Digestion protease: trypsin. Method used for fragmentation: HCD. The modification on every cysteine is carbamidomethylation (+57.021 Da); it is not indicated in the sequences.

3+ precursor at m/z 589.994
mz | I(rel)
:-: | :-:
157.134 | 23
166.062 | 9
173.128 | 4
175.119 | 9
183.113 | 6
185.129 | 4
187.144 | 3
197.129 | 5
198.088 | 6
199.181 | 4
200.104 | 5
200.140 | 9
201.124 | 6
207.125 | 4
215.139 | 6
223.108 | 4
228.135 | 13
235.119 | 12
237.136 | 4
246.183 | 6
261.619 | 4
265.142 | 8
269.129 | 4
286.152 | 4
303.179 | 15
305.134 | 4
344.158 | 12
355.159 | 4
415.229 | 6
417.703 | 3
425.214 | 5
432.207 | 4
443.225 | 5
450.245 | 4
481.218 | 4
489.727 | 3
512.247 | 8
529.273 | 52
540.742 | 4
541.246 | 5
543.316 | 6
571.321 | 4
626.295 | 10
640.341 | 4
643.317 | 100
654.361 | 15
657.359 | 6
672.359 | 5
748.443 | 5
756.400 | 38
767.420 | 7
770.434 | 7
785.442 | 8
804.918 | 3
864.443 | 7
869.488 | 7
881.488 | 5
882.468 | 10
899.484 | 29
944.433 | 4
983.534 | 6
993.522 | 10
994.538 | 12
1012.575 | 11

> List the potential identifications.
EIKTEALNLINPEQR
P(correct): 0.99

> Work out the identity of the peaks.
175.119 -> y1, 303.179 -> y2, 529.273 -> y4, 265.142 -> y4^2, 643.317 -> y5, 756.400 -> y6, 869.488 -> y7, 983.534 -> y8, 672.359 -> b6, 785.442 -> b7, 899.484 -> b8, 450.245 -> b8^2, 1012.575 -> b9, 286.152 -> y2-NH3, 512.247 -> y4-NH3, 626.295 -> y5-NH3, 640.341 -> y11-NH3^2, 767.420 -> b7-H2O, 882.468 -> b8-NH3, 215.139 -> a2, 157.134 -> int(AL-CO), 185.129 -> int(AL), 200.140 -> int(LN-CO), 228.135 -> int(LN), 355.159 -> int(PEQ)

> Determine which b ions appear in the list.
b6, b7, b8 and b9.

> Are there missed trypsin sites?
The chain stayed uncut after K3, which makes 1.

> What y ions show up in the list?
y1, y2, y4, y5, y6, y7 and y8.